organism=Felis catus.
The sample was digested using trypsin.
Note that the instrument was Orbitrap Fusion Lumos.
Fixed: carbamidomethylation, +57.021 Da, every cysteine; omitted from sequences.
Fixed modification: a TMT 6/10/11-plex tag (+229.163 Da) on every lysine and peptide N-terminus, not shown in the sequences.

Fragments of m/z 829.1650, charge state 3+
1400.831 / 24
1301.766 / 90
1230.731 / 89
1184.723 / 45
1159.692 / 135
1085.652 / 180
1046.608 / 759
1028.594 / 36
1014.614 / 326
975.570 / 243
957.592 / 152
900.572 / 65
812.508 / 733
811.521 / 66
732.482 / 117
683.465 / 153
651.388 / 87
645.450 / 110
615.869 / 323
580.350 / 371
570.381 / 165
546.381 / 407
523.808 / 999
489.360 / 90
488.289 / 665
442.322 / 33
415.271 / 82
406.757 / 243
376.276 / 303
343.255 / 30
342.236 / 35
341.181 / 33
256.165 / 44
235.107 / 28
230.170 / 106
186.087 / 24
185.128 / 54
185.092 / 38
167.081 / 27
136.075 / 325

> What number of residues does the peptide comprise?
A total of 21 residues.

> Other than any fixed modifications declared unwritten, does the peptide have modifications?
Modifications to report: none.

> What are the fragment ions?
376.276	y1
489.360	y2
546.381	y3
645.450	y4
732.482	y5
415.271	y6++
900.572	y7
957.592	y8
1014.614	y9
1085.652	y10
1184.723	y11
343.255	b1
442.322	b2
570.381	b3
683.465	b4
812.508	b5
975.570	b6
1046.608	b7
1159.692	b8
1230.731	b9
1301.766	b10
1400.831	b11
811.521	y6-H2O
406.757	y6-NH3++
1028.594	b7-H2O
167.081	PS-H2O internal
185.092	PS internal
185.128	AL internal
186.087	AGG internal
235.107	YA internal
256.165	ALA internal
341.181	PSVG internal
136.075	Imm-Y
230.170	intact tag

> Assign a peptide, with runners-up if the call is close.
LVQIEYALAAVAGGAPSVGIK - very high, 99%

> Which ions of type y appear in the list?
y1, y2, y3, y4, y5, y6, y7, y8, y9, y10 and y11.

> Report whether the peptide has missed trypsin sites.
None present.